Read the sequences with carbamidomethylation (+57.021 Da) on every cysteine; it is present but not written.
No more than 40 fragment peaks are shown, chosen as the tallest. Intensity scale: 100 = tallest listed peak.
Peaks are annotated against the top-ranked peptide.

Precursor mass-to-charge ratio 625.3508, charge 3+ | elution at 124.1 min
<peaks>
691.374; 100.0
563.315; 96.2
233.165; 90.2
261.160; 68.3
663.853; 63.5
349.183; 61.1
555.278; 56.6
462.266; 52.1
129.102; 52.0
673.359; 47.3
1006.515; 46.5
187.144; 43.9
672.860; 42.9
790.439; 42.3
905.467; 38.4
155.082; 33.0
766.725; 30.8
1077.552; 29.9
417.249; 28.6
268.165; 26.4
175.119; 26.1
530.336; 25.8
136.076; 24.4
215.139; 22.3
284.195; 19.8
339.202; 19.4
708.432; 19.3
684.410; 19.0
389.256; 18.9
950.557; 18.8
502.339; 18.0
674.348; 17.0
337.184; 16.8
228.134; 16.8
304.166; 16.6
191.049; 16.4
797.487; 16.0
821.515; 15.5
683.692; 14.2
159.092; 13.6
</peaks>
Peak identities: 175.119 y1 | 349.183 y3 | 462.266 y4 | 563.315 y5 | 691.374 y6 | 790.439 y7 | 905.467 y8 | 1006.515 y9 | 1077.552 y10 | 672.860 y13++ | 261.160 b2 | 417.249 b4 | 530.336 b5 | 684.410 b7 | 797.487 b8 | 673.359 y6-H2O | 674.348 y6-NH3 | 337.184 y6-H2O++ | 663.853 y13-H2O++ | 233.165 a2 | 389.256 a4 | 502.339 a5 | 155.082 int(PG) | 187.144 int(TI-CO) | 215.139 int(TI) | 228.134 int(VQ) | 268.165 int(GLP) | 304.166 int(FVG) | 339.202 int(PGLA) | 555.278 int(PGLATD)
Plausible peptides:
1. LFVGLPGLATDVQTISSR (99%)
Chemical formula: C84H140N22O26
Calculated monoisotopic mass: 1873.0309 Da
Error: -0.2 ppm
Matched intensity: 84%
Bond coverage: 13 of 17
Organism: Nematostella vectensis
Measured neutral mass: 1873.031 Da

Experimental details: Taxonomy: Nematostella vectensis. Protease used: trypsin. For these measurements the instrument was Q Exactive and fragmentation was done by HCD.